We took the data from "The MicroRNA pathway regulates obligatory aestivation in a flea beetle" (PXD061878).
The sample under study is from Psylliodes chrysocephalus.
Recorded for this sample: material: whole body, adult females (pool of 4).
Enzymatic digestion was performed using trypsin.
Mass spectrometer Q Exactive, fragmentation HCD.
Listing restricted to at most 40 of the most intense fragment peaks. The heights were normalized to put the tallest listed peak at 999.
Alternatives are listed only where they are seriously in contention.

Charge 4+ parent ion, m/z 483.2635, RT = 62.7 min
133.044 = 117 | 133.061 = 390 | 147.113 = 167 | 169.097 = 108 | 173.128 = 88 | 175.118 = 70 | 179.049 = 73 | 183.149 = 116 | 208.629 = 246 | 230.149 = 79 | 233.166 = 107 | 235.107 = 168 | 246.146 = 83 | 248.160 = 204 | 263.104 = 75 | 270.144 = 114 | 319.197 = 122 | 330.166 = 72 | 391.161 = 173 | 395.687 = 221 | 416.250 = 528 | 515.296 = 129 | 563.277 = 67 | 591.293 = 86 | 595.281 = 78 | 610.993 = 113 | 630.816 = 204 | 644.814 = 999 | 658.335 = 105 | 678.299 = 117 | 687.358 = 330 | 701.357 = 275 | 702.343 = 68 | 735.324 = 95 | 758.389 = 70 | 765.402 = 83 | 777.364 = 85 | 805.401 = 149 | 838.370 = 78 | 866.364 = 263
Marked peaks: y1 147.11, y4 2+ 208.63, y2-H2O 230.15, y2 248.16, internal-PAT 270.14, y3 319.20, y4 416.25, y14-NH3 2+ 765.40
Plausible peptides:
1) VGNLTVVINNPELIPATK + a calcium ion in place of two protons (+37.947 Da) (site open) [40%]